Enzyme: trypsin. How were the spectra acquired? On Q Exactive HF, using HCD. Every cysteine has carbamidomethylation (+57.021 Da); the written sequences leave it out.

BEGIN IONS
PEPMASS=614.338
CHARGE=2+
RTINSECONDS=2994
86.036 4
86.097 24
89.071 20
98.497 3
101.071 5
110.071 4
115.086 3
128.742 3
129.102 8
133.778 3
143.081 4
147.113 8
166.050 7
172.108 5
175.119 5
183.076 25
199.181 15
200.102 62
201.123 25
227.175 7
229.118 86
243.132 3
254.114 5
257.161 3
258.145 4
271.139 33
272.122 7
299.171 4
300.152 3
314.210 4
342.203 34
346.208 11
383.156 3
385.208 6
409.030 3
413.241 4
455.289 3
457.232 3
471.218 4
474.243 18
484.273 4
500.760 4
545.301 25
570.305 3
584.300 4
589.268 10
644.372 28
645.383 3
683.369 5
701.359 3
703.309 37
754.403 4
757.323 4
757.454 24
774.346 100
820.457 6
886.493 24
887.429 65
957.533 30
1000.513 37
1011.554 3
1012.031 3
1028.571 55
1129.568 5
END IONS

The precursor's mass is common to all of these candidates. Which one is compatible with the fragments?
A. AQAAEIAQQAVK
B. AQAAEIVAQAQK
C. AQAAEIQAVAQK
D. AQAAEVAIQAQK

AQAAEIVAQAQK, choice B.

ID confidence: 0.99
Labelled peaks:
- 200.102: b2
- 1028.571: y10
- 271.139: b3
- 957.533: y9
- 644.372: y6
- 545.301: y5
- 183.076: b2-NH3
- 886.493: y8
- 86.097: imm L/I
- 757.454: y7
- 346.208: y3
- 129.102: y1-H2O
- 147.113: y1
- 272.122: internal-AAE
- 385.208: internal-AAEI
- 254.114: b3-NH3
- 172.108: a2
- 101.071: imm Q
- 683.369: b7
- 471.218: b5
- 413.241: internal-AEIV
- 754.403: b8
- 584.300: b6
- 258.145: y2-NH3
- 143.081: internal-AA
- 299.171: internal-VAQ
- 243.132: internal-EI
- 115.086: internal-AA-CO
- 257.161: y2-H2O
- 570.305: y11-NH3++
Probable co-eluting peptide: VEIIANDQGNR/2 at m/z 614.82, with y1 175.119, b2 229.118, b3 342.203, y4 474.243, y5 589.268, y6 703.309, y7 774.346, y8 887.429, y9 1000.513